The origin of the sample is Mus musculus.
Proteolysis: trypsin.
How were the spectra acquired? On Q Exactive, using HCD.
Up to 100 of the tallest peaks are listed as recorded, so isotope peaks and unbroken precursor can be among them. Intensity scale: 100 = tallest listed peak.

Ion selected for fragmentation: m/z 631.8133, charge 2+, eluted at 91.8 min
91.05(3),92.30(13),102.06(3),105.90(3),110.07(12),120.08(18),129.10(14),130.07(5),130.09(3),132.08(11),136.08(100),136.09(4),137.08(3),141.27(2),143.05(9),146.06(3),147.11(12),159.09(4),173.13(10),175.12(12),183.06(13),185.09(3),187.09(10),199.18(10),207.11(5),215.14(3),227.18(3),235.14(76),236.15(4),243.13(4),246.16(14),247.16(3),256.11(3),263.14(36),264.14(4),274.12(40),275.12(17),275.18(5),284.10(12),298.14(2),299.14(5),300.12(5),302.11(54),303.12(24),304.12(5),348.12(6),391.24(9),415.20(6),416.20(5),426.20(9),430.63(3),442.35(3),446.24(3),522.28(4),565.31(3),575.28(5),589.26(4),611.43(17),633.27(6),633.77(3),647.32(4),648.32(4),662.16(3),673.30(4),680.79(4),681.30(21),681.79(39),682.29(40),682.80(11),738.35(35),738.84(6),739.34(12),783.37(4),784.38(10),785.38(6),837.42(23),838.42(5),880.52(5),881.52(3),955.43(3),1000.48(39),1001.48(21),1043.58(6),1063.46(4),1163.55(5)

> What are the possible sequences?
1) VYYVSEMMLK: 99%

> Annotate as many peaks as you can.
{"147.11": "y1", "391.24": "y3", "522.28": "y4", "738.35": "y6", "837.42": "y7", "1000.48": "y8", "1163.55": "y9", "263.14": "b2", "426.20": "b3", "129.10": "y1-H2O", "130.09": "y1-NH3", "235.14": "a2", "348.12": "SEM internal", "102.06": "imm(E)", "136.08": "imm(Y)", "137.08": "imm(Y) isotope", "236.15": "a2 isotope", "264.14": "b2 isotope"}

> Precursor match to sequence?
From the calculated m/z, 631.8116, an error of +2.7 ppm follows.

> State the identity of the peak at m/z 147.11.
That peak, m/z 147.11, is y1: the last residue (K), charge 1+.